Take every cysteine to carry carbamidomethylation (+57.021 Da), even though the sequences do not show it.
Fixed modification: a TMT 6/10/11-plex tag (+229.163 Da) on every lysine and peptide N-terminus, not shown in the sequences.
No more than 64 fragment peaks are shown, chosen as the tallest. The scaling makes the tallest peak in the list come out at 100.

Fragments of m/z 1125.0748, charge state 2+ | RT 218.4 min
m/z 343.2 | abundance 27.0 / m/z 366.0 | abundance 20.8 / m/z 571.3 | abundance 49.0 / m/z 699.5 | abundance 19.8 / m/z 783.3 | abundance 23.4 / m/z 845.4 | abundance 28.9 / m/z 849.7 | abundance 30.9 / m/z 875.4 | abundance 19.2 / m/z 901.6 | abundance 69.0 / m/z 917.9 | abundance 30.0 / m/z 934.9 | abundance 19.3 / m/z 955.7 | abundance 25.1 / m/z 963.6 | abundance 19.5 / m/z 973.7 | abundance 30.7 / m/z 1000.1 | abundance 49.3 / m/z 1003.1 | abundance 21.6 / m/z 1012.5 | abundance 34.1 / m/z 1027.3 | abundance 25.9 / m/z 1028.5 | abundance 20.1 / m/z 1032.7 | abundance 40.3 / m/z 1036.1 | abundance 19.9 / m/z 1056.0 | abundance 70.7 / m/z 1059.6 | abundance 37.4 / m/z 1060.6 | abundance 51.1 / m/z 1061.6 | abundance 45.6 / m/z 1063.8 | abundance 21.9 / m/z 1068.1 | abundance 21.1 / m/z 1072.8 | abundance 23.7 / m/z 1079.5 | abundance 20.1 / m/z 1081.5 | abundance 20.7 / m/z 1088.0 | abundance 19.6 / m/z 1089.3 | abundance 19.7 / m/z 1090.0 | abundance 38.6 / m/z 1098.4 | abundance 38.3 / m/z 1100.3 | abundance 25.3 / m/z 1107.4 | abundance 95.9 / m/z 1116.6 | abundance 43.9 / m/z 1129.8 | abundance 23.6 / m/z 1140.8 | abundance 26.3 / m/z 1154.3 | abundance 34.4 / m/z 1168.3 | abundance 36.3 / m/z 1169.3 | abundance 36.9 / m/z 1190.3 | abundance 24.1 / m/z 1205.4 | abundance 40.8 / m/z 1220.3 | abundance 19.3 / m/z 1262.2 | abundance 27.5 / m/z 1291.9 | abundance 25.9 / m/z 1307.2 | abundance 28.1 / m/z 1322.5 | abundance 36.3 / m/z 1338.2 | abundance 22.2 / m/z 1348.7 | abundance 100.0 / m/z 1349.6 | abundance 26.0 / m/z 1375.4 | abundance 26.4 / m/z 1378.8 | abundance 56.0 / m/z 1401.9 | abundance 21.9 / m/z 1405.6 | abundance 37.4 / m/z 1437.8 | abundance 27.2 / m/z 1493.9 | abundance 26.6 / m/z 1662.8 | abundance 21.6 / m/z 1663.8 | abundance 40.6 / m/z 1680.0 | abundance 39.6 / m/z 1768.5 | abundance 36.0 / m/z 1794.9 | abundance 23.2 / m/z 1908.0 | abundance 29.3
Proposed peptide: LLDQSDLDFQEELEVAR
How sure: firm
Runners-up: none found
Mods: only the fixed ones
Theoretical neutral mass: 2248.1426 Da
Share of listed intensity explained: 19%
Protein: IQ motif containing GTPase activating protein 2 (Iqgap2, A0A8I6AM38)
Residues: 790-806
Cleavage: one end was not made by the enzyme
Explained peaks:
m/z 343.2 | abundance 27.0 | ann b1 / m/z 366.0 | abundance 20.8 | ann unknown / m/z 571.3 | abundance 49.0 | ann b3 / m/z 699.5 | abundance 19.8 | ann b4 / m/z 783.3 | abundance 23.4 | ann unknown / m/z 845.4 | abundance 28.9 | ann y7 / m/z 849.7 | abundance 30.9 | ann unknown / m/z 875.4 | abundance 19.2 | ann unknown / m/z 901.6 | abundance 69.0 | ann b6 / m/z 917.9 | abundance 30.0 | ann unknown / m/z 934.9 | abundance 19.3 | ann unknown / m/z 955.7 | abundance 25.1 | ann unknown / m/z 963.6 | abundance 19.5 | ann unknown / m/z 973.7 | abundance 30.7 | ann y8 / m/z 1000.1 | abundance 49.3 | ann unknown / m/z 1003.1 | abundance 21.6 | ann unknown / m/z 1012.5 | abundance 34.1 | ann unknown / m/z 1027.3 | abundance 25.9 | ann unknown / m/z 1028.5 | abundance 20.1 | ann unknown / m/z 1032.7 | abundance 40.3 | ann unknown / m/z 1036.1 | abundance 19.9 | ann unknown / m/z 1056.0 | abundance 70.7 | ann unknown / m/z 1059.6 | abundance 37.4 | ann unknown / m/z 1060.6 | abundance 51.1 | ann unknown / m/z 1061.6 | abundance 45.6 | ann unknown / m/z 1063.8 | abundance 21.9 | ann unknown / m/z 1068.1 | abundance 21.1 | ann unknown / m/z 1072.8 | abundance 23.7 | ann unknown / m/z 1079.5 | abundance 20.1 | ann unknown / m/z 1081.5 | abundance 20.7 | ann unknown / m/z 1088.0 | abundance 19.6 | ann unknown / m/z 1089.3 | abundance 19.7 | ann unknown / m/z 1090.0 | abundance 38.6 | ann unknown / m/z 1098.4 | abundance 38.3 | ann unknown / m/z 1100.3 | abundance 25.3 | ann unknown / m/z 1107.4 | abundance 95.9 | ann unknown / m/z 1116.6 | abundance 43.9 | ann unknown / m/z 1129.8 | abundance 23.6 | ann b8 / m/z 1140.8 | abundance 26.3 | ann unknown / m/z 1154.3 | abundance 34.4 | ann unknown / m/z 1168.3 | abundance 36.3 | ann unknown / m/z 1169.3 | abundance 36.9 | ann unknown / m/z 1190.3 | abundance 24.1 | ann unknown / m/z 1205.4 | abundance 40.8 | ann unknown / m/z 1220.3 | abundance 19.3 | ann unknown / m/z 1262.2 | abundance 27.5 | ann unknown / m/z 1291.9 | abundance 25.9 | ann unknown / m/z 1307.2 | abundance 28.1 | ann unknown / m/z 1322.5 | abundance 36.3 | ann unknown / m/z 1338.2 | abundance 22.2 | ann unknown / m/z 1348.7 | abundance 100.0 | ann y11 / m/z 1349.6 | abundance 26.0 | ann y11 isotope / m/z 1375.4 | abundance 26.4 | ann unknown / m/z 1378.8 | abundance 56.0 | ann unknown / m/z 1401.9 | abundance 21.9 | ann unknown / m/z 1405.6 | abundance 37.4 | ann unknown / m/z 1437.8 | abundance 27.2 | ann unknown / m/z 1493.9 | abundance 26.6 | ann unknown / m/z 1662.8 | abundance 21.6 | ann b12 / m/z 1663.8 | abundance 40.6 | ann unknown / m/z 1680.0 | abundance 39.6 | ann unknown / m/z 1768.5 | abundance 36.0 | ann unknown / m/z 1794.9 | abundance 23.2 | ann unknown / m/z 1908.0 | abundance 29.3 | ann unknown

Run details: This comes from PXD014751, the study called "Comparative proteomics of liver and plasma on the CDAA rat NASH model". The biological material was derived from Rattus norvegicus. Experimental condition: strain: Han Wistar (RjHan:WI); time: 12 weeks on diet; diet: CDAA and CSAA animals mixed in one TMT plex. Digestion of the proteins employed trypsin. These are CID spectra acquired on Orbitrap Fusion Lumos. The fragment scans are low resolution (about ±0.5 m/z).